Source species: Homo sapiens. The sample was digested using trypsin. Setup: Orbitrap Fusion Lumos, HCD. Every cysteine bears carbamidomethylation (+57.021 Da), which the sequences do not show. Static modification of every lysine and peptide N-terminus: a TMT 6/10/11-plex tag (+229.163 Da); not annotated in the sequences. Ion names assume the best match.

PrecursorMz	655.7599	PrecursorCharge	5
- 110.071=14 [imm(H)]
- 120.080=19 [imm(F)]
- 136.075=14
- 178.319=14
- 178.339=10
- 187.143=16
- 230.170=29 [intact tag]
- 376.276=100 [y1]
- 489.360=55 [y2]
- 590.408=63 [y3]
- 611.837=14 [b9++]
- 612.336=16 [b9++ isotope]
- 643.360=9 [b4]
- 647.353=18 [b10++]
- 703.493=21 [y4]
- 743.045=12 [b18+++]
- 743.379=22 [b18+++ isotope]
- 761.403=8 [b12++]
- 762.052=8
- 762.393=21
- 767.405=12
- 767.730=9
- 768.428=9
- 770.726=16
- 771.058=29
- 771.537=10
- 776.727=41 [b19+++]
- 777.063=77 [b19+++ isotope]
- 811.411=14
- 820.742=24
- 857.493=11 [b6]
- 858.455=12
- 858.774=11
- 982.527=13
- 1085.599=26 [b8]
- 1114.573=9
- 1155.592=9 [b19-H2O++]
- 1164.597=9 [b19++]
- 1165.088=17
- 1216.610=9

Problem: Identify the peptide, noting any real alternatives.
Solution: DLQGLTVEHAIDSFREGETMILTLK
Confidence: confident
Competing matches: -

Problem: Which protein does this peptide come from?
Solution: U4/U6.U5 tri-snRNP-associated protein 1 (SART1, O43290), residues 253 to 277.

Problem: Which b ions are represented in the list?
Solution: b4, b6, b8, b9, b10, b12, b18 and b19.